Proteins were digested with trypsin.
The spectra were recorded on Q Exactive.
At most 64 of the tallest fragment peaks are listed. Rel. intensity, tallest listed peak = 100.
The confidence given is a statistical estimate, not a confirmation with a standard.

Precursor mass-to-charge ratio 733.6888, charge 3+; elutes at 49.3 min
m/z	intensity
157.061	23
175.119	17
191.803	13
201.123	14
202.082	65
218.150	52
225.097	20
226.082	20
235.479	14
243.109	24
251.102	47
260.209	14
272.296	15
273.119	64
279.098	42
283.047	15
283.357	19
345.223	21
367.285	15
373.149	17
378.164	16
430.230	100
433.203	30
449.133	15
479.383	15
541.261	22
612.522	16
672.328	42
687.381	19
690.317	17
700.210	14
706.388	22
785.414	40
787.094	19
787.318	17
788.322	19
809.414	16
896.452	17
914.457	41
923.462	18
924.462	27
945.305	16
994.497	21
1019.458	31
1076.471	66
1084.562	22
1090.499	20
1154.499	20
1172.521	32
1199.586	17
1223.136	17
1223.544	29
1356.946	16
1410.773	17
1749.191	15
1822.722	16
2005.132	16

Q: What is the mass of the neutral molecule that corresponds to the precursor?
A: A neutral mass of 2198.045 Da follows from (m/z − 1.00728) × 3.

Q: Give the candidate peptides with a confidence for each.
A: NSALGNKDAEDGLELNQPDAK (prob. 99%)

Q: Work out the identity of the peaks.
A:
- 201.123: y2-NH3
- 202.082: b2
- 218.150: y2
- 273.119: b3
- 430.230: y4
- 541.261: y5-NH3
- 672.328: y6
- 785.414: y7
- 896.452: y8-H2O
- 914.457: y8
- 1084.562: y10
- 1154.499: b12-H2O
- 1172.521: b12
- 1199.586: y11
Probable co-eluting peptide: QNFGGGNTAWEER/2 at m/z 733.33, with y1 175.119, b2 243.109, y3 433.203, y5 690.317, y9 1019.458, y10 1076.471, y11 1223.544